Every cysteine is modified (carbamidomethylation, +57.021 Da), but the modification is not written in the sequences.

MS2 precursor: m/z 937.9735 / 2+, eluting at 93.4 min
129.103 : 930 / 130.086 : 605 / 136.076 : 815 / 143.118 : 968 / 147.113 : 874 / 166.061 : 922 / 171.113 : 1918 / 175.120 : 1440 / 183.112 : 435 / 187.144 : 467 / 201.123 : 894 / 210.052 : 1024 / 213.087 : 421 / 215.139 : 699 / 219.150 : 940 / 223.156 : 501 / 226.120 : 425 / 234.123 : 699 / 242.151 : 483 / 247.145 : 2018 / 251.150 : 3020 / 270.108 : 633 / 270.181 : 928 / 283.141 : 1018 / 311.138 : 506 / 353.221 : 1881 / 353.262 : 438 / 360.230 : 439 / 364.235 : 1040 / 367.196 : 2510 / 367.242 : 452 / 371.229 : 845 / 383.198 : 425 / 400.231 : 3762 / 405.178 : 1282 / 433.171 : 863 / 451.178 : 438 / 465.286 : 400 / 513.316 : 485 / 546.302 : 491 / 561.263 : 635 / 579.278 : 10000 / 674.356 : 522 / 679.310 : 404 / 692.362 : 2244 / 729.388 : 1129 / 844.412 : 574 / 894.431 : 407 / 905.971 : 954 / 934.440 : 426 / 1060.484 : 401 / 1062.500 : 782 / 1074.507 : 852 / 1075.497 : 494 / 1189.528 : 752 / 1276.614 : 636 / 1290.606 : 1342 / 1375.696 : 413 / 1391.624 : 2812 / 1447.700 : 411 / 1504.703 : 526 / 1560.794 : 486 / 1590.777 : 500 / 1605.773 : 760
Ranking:
1. AVVTITTDTEDSEIPQR (prob. 0.99)
Modified residues: none | Molecular formula: C78H131N21O32 | Explained intensity: 32% | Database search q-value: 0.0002 | Protein match: WD_REPEATS_REGION domain-containing protein (npp-23, Q17872) | Protein positions: 2-18 | Measured neutral mass: 1873.932 Da
Peak annotations:
129.103 : 930 (n/a) / 130.086 : 605 (n/a) / 136.076 : 815 (n/a) / 143.118 : 968 (a2) / 147.113 : 874 (n/a) / 166.061 : 922 (n/a) / 171.113 : 1918 (b2) / 175.120 : 1440 (y1) / 183.112 : 435 (n/a) / 187.144 : 467 (n/a) / 201.123 : 894 (n/a) / 210.052 : 1024 (n/a) / 213.087 : 421 (n/a) / 215.139 : 699 (n/a) / 219.150 : 940 (n/a) / 223.156 : 501 (n/a) / 226.120 : 425 (n/a) / 234.123 : 699 (n/a) / 242.151 : 483 (n/a) / 247.145 : 2018 (n/a) / 251.150 : 3020 (n/a) / 270.108 : 633 (n/a) / 270.181 : 928 (b3) / 283.141 : 1018 (n/a) / 311.138 : 506 (n/a) / 353.221 : 1881 (b4-18) / 353.262 : 438 (n/a) / 360.230 : 439 (n/a) / 364.235 : 1040 (n/a) / 367.196 : 2510 (n/a) / 367.242 : 452 (n/a) / 371.229 : 845 (b4) / 383.198 : 425 (y3-17) / 400.231 : 3762 (y3) / 405.178 : 1282 (n/a) / 433.171 : 863 (n/a) / 451.178 : 438 (n/a) / 465.286 : 400 (n/a) / 513.316 : 485 (y4) / 546.302 : 491 (n/a) / 561.263 : 635 (n/a) / 579.278 : 10000 (n/a) / 674.356 : 522 (n/a) / 679.310 : 404 (n/a) / 692.362 : 2244 (n/a) / 729.388 : 1129 (y6) / 844.412 : 574 (y7) / 894.431 : 407 (n/a) / 905.971 : 954 (n/a) / 934.440 : 426 (n/a) / 1060.484 : 401 (n/a) / 1062.500 : 782 (n/a) / 1074.507 : 852 (y9) / 1075.497 : 494 (n/a) / 1189.528 : 752 (y10) / 1276.614 : 636 (n/a) / 1290.606 : 1342 (y11) / 1375.696 : 413 (n/a) / 1391.624 : 2812 (y12) / 1447.700 : 411 (n/a) / 1504.703 : 526 (y13) / 1560.794 : 486 (n/a) / 1590.777 : 500 (n/a) / 1605.773 : 760 (y14)

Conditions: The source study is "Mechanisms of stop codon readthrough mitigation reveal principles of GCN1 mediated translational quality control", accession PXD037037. Organisms in this study: Caenorhabditis elegans and Homo sapiens. Proteins were digested with trypsin. Spectra from Q Exactive HF, fragmentation method HCD.